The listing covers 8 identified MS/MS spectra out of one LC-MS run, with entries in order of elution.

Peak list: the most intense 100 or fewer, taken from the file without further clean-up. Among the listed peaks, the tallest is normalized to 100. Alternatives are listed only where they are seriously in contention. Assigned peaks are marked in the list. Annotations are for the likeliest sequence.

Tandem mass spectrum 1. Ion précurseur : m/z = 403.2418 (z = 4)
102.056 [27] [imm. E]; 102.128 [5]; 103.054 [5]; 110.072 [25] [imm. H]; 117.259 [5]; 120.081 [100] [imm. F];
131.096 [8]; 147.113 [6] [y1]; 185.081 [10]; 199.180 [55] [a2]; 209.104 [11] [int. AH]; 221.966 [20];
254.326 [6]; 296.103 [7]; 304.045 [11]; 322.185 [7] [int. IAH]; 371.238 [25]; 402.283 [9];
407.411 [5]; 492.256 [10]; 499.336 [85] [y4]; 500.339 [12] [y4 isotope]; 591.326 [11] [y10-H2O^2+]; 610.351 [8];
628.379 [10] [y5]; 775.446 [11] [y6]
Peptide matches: {"LIIAHSTVFEPVRK": "strong"}
Mass error: +1.8 ppm | Cleavages seen: 4 of 13 | Protein match: Dipeptide-binding protein (dppA, P23847) | Peptide ends: one end was not made by the enzyme | Residues the ladder does not order: L1-V8, P11-R13

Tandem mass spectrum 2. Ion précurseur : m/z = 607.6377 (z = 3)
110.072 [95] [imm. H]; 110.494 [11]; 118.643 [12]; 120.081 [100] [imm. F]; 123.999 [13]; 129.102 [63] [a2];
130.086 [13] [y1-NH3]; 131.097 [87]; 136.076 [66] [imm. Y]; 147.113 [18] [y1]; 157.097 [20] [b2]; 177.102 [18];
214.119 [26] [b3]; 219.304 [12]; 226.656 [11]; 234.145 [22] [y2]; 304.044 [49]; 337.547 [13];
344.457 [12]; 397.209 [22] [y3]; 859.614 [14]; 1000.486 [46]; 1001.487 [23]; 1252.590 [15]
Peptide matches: {"VGGFPLHNPQDYVYSK": "strong"}
Mass error: +1.1 ppm | Cleavages seen: 5 of 15 | Protein match: Probable deoxycholate-binding periplasmic protein YgiS (ygiS, Q46863) | Peptide ends: one end was not made by the enzyme | Residues the ladder does not order: V1-G2, F4-V13

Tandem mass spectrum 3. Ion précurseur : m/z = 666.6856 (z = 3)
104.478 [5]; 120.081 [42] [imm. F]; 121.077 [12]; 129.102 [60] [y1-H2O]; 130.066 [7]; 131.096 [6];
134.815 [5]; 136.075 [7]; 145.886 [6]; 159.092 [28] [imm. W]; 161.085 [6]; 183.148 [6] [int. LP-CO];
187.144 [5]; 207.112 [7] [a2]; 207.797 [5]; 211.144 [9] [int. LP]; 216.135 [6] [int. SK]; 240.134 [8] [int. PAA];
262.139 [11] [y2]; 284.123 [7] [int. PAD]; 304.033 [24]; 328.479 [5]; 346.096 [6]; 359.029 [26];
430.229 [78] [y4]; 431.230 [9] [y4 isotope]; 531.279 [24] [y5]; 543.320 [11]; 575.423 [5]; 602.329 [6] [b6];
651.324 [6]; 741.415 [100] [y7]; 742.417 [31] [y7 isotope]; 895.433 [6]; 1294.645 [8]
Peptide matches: {"FSKPAAWQNNLPLTPADK": "strong"}
Mass error: -1.0 ppm | Cleavages seen: 5 of 17 | Protein match: Protein-methionine-sulfoxide reductase catalytic subunit MsrP (msrP, Q8XB74) | Peptide ends: one end was not made by the enzyme | Residues the ladder does not order: F1-A6, W7-L11, P12-L13, P15-A16, D17-K18

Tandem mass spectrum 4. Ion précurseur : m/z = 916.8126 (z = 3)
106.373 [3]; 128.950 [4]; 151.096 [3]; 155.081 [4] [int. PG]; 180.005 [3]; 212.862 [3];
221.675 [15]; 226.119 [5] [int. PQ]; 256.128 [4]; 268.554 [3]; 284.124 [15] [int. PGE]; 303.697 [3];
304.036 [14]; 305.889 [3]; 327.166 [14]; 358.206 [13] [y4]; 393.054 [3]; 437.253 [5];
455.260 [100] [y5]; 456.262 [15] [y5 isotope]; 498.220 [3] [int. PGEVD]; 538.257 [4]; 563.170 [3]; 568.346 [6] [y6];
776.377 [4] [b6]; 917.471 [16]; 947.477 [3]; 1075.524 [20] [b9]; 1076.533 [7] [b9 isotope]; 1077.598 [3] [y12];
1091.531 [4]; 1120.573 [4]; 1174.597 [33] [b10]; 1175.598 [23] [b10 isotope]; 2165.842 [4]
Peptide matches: {"TTLHWHGLEVPGEVDGGPQGIIPPGGK": "strong"}
Mass error: +4.7 ppm | Cleavages seen: 7 of 26 | Protein match: Multicopper oxidase CueO (cueO, Q8X947) | Peptide ends: one end was not made by the enzyme | Residues the ladder does not order: T1-H6, G7-E9, P11-D15, G16-I21, P24-K27

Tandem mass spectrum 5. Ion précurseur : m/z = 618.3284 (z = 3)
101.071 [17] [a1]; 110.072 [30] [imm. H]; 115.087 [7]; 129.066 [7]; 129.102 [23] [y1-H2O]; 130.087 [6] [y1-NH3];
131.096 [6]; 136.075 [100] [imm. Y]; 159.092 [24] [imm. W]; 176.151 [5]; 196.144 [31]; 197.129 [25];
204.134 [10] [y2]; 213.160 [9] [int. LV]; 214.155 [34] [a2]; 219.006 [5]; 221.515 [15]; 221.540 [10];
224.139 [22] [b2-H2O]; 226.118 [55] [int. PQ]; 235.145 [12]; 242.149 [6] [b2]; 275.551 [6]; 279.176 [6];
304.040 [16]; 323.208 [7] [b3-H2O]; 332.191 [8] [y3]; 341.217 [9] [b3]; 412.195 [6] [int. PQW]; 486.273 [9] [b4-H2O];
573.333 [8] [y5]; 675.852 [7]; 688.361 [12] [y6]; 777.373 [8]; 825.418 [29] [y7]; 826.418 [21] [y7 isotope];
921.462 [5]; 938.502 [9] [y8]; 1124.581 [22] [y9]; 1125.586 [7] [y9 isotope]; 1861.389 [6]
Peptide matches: {"QLVYPQWLHDLQQGK": "very strong"}
Mass error: +0.1 ppm | Cleavages seen: 9 of 14 | Protein match: Thiosulfate sulfurtransferase YnjE (ynjE, P78067) | Peptide ends: one end was not made by the enzyme | Residues the ladder does not order: Q1-L2, Y4-Q6, L11-Q12, G14-K15

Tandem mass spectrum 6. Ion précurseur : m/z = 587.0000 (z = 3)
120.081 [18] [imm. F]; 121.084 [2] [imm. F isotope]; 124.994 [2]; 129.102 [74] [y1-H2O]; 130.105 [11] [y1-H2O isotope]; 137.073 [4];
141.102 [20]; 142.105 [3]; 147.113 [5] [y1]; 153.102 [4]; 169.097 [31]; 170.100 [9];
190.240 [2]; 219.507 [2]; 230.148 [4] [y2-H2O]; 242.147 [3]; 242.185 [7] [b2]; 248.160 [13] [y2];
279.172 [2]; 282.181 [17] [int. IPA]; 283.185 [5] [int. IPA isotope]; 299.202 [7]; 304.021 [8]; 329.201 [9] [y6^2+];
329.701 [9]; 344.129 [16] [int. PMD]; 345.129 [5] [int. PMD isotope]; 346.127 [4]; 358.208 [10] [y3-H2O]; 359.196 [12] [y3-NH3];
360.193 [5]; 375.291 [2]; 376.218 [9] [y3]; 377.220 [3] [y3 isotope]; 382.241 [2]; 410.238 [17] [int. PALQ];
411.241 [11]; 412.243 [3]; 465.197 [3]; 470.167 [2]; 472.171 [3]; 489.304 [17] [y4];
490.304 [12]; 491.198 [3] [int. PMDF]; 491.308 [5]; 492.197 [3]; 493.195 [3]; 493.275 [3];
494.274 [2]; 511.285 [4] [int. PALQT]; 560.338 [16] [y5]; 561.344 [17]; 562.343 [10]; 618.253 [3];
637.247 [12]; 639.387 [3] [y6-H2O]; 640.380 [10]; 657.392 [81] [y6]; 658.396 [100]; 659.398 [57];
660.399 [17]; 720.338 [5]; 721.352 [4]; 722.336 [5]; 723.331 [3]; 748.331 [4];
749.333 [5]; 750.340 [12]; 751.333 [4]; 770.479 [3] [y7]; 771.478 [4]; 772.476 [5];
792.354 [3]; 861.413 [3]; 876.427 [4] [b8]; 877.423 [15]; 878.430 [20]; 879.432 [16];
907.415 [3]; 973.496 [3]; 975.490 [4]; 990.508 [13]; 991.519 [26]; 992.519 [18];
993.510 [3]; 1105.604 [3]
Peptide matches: {"LKPMDFSGIIPALQTK": "very strong"}
Mass error: +1.8 ppm | Cleavages seen: 9 of 15 | Protein match: Glutamine-binding periplasmic protein (glnH, P0AEQ5) | Peptide ends: one end was not made by the enzyme | Residues the ladder does not order: L1-K2, P3-G8

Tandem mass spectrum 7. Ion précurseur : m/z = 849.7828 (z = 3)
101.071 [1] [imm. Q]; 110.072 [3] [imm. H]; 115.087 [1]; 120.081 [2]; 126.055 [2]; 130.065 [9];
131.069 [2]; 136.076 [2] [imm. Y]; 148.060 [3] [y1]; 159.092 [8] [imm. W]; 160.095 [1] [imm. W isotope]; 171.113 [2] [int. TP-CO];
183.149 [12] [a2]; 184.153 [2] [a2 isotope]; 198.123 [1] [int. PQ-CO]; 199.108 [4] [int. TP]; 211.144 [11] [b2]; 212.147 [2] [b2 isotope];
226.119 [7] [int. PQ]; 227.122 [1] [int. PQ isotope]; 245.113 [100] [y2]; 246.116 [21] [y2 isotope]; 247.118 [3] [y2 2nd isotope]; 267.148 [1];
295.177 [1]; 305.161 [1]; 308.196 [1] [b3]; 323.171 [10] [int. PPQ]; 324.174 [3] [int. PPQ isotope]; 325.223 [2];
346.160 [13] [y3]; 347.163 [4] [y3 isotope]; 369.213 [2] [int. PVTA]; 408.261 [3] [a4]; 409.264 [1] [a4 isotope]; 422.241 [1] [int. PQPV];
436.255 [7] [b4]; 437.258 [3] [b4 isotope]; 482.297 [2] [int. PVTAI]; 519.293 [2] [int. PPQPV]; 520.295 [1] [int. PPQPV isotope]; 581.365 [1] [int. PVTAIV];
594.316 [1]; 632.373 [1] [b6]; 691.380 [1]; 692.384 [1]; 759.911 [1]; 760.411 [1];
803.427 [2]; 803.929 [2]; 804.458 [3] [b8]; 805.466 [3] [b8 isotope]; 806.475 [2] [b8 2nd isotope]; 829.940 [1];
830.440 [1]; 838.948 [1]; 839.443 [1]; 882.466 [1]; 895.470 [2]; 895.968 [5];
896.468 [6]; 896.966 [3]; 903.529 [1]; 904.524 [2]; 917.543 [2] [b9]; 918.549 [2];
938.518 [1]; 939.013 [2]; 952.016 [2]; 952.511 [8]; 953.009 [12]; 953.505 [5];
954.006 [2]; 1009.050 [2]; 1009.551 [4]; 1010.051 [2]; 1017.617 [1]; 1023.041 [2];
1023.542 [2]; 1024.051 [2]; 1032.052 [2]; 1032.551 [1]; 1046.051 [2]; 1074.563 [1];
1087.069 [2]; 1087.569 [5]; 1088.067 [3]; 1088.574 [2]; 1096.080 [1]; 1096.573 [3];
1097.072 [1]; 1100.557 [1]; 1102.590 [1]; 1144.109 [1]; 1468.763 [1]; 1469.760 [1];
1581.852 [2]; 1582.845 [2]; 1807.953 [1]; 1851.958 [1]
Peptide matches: {"LPPQPVTAIVYTAAAHSANLWTPE": "strong"}
Mass error: +3.8 ppm | Cleavages seen: 9 of 23 | Protein match: Ferric enterobactin-binding periplasmic protein FepB (fepB, P0AEL6) | Peptide ends: one end was not made by the enzyme | Residues the ladder does not order: L1-P2, P5-V6, T7-A8, V10-W21

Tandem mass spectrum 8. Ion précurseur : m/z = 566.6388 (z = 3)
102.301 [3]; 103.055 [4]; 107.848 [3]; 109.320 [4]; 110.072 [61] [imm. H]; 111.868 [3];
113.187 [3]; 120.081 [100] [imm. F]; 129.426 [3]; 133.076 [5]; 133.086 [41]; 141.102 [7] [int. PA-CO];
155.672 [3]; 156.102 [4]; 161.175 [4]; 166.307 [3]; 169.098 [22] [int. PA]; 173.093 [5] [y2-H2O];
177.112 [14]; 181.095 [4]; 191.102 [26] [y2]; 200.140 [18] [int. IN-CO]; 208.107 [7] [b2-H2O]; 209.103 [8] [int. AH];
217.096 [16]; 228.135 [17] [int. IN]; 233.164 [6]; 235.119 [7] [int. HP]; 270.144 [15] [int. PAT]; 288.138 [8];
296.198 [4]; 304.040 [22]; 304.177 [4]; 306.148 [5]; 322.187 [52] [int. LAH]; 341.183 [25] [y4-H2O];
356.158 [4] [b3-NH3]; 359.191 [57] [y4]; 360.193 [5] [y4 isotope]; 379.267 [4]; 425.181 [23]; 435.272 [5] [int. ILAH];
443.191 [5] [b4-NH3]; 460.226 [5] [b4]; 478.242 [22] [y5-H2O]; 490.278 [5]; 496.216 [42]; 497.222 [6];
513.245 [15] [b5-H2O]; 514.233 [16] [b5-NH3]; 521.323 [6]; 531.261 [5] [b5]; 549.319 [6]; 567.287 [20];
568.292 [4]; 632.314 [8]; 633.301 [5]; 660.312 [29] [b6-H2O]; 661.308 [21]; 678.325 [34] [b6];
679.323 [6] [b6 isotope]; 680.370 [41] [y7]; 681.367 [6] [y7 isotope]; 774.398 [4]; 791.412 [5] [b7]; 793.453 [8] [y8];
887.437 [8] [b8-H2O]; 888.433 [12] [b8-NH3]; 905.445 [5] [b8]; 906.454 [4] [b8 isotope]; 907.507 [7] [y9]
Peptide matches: {"QPFSAFINILAHPATA": "very strong"}
Mass error: +0.5 ppm | Cleavages seen: 8 of 15 | Protein match: Glutathione-binding protein GsiB (gsiB, Q8X6V9) | Peptide ends: one end was not made by the enzyme | Residues the ladder does not order: Q1-S4, L10-H12, P13-A14, T15-A16

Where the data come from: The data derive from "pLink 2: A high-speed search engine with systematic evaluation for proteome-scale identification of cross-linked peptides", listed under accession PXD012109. Organism: Escherichia coli. E. coli BL21 grown in unlabeled or 15N M9, cells mixed 1:1; periplasmic proteins released by osmotic shock with NEM, TCA precipitated, trypsin digested, fractionated; nano LC-MS/MS on Q Exactive HF. Proteolysis was carried out with trypsin. The fragmentation method was HCD.